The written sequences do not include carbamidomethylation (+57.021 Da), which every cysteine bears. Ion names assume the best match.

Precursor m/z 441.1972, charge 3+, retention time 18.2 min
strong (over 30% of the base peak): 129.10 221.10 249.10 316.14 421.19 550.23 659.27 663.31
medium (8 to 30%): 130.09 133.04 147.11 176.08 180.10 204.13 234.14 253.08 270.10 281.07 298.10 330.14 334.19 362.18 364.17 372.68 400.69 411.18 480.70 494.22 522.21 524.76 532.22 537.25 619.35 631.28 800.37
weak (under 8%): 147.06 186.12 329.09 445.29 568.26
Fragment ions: y1 +K = 147.11, y2 +G = 204.13, y3 +C = 364.17, y4 +G = 421.19, y5 +E = 550.23, y6 +I = 663.31, y7 +H = 800.37, y7^2 = 400.69, y8^2 +C = 480.70, y9^2 +I = 537.25, b2 +(-17.03)-QH = 249.10, b3 +I = 362.18, b4 +C = 522.21, b5 +H = 659.27, b5^2 = 330.14, y1-H2O = 129.10, y1-NH3 = 130.09, y2-H2O = 186.12, y5-H2O = 532.22, a2 = 221.10, a3 = 334.19, a4 = 494.22, a5 = 631.28, int CH-CO = 270.10, int CH = 298.10, int HIC = 411.18, imm(C(cam)) = 133.04
Proposed sequence: (-17.03)-QHICHIEGCGK (prob. 99%)
Formula: C54H84N18O17S2; Calculated mass: 1320.5703 Da; Precursor mass error: -0.4 ppm; Intensity explained: 80%; Bonds covered: 9 of 10; Neutral mass: 1320.570 Da

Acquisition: The specimen is from Homo sapiens. Conditions of this sample: clinical group: histologically normal; time: adult; material: CD4+ T cells; extract: basic reversed-phase peptide fractionation; method: basic reversed-phase fractionation, LTQ Orbitrap Elite; fraction: 22. The sample was digested using trypsin. Fragmentation was carried out by HCD.